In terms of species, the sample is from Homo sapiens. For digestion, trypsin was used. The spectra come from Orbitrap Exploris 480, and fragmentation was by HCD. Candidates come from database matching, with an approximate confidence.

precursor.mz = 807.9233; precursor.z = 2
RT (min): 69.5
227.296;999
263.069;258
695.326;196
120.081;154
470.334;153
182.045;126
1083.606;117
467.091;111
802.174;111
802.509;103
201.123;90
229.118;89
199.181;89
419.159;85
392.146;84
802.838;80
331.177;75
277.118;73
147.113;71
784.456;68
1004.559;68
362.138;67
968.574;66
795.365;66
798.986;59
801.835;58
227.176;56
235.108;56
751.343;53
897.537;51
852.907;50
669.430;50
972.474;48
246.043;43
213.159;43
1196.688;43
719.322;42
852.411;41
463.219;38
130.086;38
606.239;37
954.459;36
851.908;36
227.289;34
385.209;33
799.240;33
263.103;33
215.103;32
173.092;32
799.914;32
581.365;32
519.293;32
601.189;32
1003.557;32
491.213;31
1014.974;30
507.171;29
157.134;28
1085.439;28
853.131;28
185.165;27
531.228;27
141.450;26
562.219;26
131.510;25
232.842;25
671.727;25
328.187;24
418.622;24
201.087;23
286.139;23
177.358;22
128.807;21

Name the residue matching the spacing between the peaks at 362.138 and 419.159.
The gap amounts to 57.021; the matching residue is glycine (G) at residue mass 57.021.

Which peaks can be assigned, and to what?
y1-NH3	130.086
y1	147.113
b2	263.069
internal-GLD	286.139
b3	362.138
internal-VGLD	385.209
b4	419.159
y4	470.334
y5-NH3	581.365
y6	669.430
y7	784.456
y8	897.537
y9	968.574
y10	1083.606
y11	1196.688

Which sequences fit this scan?
DM(ox)VGLDALDAQPLLK 99%

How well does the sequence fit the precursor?
Theory gives m/z 807.9240; the error is then -0.9 ppm.

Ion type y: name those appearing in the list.
y1, y4, y6, y7, y8, y9, y10 and y11.